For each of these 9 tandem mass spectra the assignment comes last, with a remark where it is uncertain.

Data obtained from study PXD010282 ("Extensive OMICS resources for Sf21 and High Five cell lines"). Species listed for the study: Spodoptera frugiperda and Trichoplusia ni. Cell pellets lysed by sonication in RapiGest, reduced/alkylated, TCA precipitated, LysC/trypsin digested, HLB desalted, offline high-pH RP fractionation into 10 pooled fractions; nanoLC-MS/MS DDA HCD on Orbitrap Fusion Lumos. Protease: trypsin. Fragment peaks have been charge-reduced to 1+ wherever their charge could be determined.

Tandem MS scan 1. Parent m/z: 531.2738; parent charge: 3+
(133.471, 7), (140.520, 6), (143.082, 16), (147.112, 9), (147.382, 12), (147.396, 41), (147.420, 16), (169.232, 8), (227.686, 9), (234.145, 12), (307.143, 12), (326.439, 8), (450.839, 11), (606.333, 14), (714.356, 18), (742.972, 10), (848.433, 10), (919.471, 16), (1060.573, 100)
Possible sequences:
#1 AAAAAASASAASGSPSKSK with an M+1 precursor (leaning, 80%)
Fragment ions: 143.08 (b2); 147.11 (y1); 234.15 (y2); 848.43 (y9); 919.47 (y10)

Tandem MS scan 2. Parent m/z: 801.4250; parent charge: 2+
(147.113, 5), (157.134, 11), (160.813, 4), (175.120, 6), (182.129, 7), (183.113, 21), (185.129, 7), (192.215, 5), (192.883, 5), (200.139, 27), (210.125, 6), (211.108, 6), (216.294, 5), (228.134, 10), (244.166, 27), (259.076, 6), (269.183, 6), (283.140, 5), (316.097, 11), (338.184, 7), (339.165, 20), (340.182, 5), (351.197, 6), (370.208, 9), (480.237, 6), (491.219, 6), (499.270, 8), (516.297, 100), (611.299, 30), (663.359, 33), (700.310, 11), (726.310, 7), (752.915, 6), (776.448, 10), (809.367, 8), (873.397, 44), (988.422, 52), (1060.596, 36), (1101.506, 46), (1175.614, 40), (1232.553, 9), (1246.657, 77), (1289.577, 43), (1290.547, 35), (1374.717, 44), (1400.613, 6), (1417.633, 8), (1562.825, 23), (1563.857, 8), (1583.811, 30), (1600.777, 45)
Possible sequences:
#1 QVQAN[Deamidated]GNLLFPPFR (confident, 99%)
Fragment ions: 175.12 (y1); 200.14 (a2); 210.13 (b2-H2O); 211.11 (b2-NH3); 228.13 (b2); 338.18 (b3-H2O); 339.17 (b3-NH3); 499.27 (y4-NH3); 516.30 (y4); 663.36 (y5); 776.45 (y6); 809.37 (b8-NH3); 1060.60 (y9); 1175.61 (y10); 1246.66 (y11); 1374.72 (y12)

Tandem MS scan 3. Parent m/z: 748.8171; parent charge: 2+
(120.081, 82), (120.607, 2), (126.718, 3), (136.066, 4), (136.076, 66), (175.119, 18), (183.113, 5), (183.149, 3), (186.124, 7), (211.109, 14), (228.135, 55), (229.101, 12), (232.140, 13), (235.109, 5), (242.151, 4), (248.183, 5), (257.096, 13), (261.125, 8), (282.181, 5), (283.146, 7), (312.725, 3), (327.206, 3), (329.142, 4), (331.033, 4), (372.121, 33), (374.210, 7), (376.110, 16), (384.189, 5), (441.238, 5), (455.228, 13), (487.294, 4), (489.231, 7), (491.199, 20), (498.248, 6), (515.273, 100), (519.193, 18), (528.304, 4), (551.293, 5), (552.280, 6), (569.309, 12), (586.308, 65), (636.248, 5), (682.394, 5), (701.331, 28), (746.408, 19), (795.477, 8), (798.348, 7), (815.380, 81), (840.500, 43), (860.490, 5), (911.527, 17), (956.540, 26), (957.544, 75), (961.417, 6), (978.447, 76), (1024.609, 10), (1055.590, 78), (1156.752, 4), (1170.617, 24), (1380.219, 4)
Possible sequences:
#1 C[Pyro-carbamidomethyl]LDFYNDAPWGR (leaning, 75%)
Fragment ions: 120.08 (immonium F); 136.08 (immonium Y); 175.12 (y1); 229.10 (a2); 232.14 (y2); 257.10 (b2); 372.12 (b3); 491.20 (a4); 498.25 (y4-NH3); 515.27 (y4); 519.19 (b4); 586.31 (y5); 701.33 (y6); 798.35 (y7-NH3); 815.38 (y7); 961.42 (y8-NH3); 978.45 (y8)

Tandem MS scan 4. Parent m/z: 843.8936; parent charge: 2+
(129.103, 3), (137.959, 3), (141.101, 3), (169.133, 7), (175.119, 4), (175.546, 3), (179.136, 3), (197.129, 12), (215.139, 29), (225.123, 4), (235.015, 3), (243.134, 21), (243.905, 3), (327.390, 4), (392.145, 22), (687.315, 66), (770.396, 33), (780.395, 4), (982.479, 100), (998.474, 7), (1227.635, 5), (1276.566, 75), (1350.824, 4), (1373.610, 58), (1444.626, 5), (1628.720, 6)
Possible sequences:
#1 ELAPYDP[Oxidation]DWFYVR (doubtful, 35%)
#2 ELAP[Oxidation]YDPDWFYVR (doubtful, 15%)
Fragment ions (first sequence): 175.12 (y1); 215.14 (a2); 225.12 (b2-H2O); 243.13 (b2); 392.15 (YDP[Oxidation] internal); 687.32 (y10²⁺); 770.40 (y5); 998.47 (y7); 1276.57 (y9); 1373.61 (y10)

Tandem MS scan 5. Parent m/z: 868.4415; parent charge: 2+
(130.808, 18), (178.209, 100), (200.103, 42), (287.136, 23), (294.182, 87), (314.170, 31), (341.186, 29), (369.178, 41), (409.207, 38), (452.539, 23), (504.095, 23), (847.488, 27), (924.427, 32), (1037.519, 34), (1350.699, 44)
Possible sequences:
#1 QASVAELLDTLADN[Deamidated]FK (fairly confident, 90%)
Fragment ions: 200.10 (b2); 287.14 (b3); 294.18 (y2); 314.17 (AEL internal); 369.18 (b4-NH3); 409.21 (y3); 924.43 (y8); 1037.52 (y9); 1350.70 (y12)

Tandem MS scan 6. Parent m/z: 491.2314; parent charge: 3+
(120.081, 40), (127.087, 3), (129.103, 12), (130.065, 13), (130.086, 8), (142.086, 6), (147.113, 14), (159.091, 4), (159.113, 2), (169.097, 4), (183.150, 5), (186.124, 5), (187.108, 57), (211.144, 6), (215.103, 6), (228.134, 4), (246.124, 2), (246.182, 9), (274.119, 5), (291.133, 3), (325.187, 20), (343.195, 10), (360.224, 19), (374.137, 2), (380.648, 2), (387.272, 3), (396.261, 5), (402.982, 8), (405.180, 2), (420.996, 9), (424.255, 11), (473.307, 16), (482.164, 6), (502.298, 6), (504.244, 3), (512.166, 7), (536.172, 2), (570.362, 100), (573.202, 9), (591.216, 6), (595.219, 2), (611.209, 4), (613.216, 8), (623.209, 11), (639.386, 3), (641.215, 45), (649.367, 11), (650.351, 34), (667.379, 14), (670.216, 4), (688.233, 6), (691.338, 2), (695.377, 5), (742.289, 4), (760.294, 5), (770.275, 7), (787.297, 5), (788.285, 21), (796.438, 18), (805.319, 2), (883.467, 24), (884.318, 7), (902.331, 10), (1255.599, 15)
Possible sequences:
#1 DVSWEFNPLNVK + an aluminium ion in place of three protons (+23.958 Da) (site open) (fairly confident, 90%)
Fragment ions: 120.08 (immonium F); 129.10 (y1-H2O); 130.09 (y1-NH3); 147.11 (y1); 159.09 (immonium W); 159.11 (VS-CO internal); 169.10 (VS-H2O internal); 183.15 (PL-CO internal); 187.11 (VS internal); 211.14 (PL internal); 228.13 (LN internal); 246.12 (SW-CO internal); 246.18 (y2); 274.12 (SW internal); 325.19 (NPL internal); 343.20 (y3-NH3); 360.22 (y3); 424.26 (PLNV internal); 473.31 (y4); 570.36 (y5); 623.21 (b5-H2O); 641.22 (b5); 667.38 (y6-NH3); 760.29 (a6); 770.28 (b6-H2O); 788.29 (b6); 884.32 (b7-H2O); 902.33 (b7)

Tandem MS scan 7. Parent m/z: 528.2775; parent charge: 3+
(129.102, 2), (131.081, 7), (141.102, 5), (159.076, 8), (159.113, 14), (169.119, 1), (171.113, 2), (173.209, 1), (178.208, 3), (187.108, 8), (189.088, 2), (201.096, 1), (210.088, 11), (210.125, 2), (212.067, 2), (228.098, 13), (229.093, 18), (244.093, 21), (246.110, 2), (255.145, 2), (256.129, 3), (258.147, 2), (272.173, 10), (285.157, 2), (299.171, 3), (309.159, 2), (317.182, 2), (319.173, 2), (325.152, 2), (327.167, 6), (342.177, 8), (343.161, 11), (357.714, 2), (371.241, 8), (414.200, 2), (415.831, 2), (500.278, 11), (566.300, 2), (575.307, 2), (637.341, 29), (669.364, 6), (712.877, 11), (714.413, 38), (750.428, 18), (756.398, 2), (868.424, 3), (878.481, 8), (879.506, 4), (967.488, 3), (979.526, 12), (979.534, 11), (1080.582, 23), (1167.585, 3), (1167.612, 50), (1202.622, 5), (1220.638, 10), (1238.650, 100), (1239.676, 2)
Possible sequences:
#1 ASSVASTTQLHEVPR (leaning, 75%)
Fragment ions: 131.08 (a2); 159.08 (b2); 159.11 (SV-CO internal); 171.11 (VA internal); 187.11 (SV internal); 189.09 (ST internal); 228.10 (b3-H2O); 246.11 (b3); 255.15 (y2-NH3); 258.15 (SVA internal); 272.17 (y2); 319.17 (y5²⁺); 327.17 (b4-H2O); 371.24 (y3); 500.28 (y4); 575.31 (y10-H2O²⁺); 637.34 (y5); 669.36 (y12²⁺); 712.88 (y13²⁺); 750.43 (y6); 756.40 (y14²⁺); 878.48 (y7); 979.53 (y8); 1080.58 (y9); 1167.61 (y10); 1220.64 (y11-H2O); 1238.65 (y11)

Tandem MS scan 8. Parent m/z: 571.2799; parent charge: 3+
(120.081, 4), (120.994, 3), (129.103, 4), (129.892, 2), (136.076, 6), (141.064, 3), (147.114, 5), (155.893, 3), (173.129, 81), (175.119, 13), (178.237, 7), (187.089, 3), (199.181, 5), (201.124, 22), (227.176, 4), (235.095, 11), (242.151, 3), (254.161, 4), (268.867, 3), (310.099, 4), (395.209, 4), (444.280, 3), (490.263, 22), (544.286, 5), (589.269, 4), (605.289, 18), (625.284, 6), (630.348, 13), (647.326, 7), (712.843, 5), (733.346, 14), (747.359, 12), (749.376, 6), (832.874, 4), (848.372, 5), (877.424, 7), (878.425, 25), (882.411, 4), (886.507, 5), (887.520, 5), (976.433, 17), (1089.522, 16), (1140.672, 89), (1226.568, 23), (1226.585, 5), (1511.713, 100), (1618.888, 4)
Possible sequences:
#1 SISPTHLQDQN[Deamidated]SIDR (confident, 99%)
Fragment ions: 173.13 (a2); 175.12 (y1); 201.12 (b2); 242.15 (LQ internal); 490.26 (y4); 605.29 (y5); 712.84 (y12²⁺); 733.35 (y6); 747.36 (y13-H2O²⁺); 848.37 (y7); 976.43 (y8); 1089.52 (y9); 1226.57 (y10); 1511.71 (y13)

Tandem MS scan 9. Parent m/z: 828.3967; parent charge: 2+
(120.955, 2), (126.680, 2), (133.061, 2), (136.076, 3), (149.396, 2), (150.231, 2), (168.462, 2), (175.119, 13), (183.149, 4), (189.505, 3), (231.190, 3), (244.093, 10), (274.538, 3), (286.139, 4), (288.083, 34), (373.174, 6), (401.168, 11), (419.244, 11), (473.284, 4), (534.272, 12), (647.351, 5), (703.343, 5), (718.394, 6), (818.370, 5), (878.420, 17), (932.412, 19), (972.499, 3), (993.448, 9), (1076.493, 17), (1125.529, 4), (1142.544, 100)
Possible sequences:
#1 DGDLLPINN[Deamidated]DDNLAR (fairly confident, 95%)
Fragment ions: 175.12 (y1); 286.14 (GDL internal); 288.08 (b3); 373.17 (a4); 401.17 (b4); 473.28 (y4); 703.34 (y6); 818.37 (y7); 932.41 (y8); 1125.53 (y10-NH3); 1142.54 (y10)